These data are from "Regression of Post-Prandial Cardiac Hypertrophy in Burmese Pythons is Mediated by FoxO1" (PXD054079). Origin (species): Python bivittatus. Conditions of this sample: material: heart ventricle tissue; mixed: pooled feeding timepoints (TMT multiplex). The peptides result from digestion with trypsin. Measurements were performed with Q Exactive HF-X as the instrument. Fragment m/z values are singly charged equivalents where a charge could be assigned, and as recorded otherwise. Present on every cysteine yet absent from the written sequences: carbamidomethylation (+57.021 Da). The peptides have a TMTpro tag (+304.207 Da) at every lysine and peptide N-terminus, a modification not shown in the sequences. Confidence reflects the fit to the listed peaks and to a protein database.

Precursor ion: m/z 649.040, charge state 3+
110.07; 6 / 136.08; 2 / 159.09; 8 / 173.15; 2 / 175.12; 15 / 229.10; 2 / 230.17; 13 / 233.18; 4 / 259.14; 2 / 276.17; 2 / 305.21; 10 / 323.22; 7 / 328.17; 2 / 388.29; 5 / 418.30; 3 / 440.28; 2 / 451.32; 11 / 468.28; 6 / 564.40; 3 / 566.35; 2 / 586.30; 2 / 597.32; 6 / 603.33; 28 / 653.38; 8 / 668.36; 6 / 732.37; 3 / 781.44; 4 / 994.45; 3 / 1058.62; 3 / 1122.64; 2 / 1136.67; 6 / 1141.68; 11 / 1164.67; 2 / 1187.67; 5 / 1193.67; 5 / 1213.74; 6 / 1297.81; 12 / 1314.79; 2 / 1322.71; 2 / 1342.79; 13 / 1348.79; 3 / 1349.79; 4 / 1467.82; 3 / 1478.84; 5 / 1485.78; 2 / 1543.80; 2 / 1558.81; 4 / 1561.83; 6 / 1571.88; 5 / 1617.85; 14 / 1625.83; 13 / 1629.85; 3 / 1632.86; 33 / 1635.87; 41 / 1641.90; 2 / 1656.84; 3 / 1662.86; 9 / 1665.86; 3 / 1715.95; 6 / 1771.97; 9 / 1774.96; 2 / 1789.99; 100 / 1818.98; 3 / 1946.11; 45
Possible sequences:
1. YEALKEPMVTR (confidence 0.99)
Modified residues: only the fixed ones
Calculated mass: 1944.1000 Da
Explained intensity: 21%
Cleavages seen: 8 of 10
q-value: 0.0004
Protein match: Spectrin alpha chain, non-erythrocytic 1 (SPTAN1, A0A9F2WB58)
Precursor neutral mass: 1944.098 Da
Fragment assignments: imm. Y = 136.08; y1 = 175.12; y2-NH3 = 259.14; y2 = 276.17; whole tag = 305.21; a1 = 440.28; b1 = 468.28; y5-NH3 = 586.30; b2 = 597.32; y5 = 603.33; b3 = 668.36; y6 = 732.37; b4 = 781.44; y7 = 1164.67; b5 = 1213.74; a6 = 1314.79; b6 = 1342.79; y9 = 1348.79; y9 iso1 = 1349.79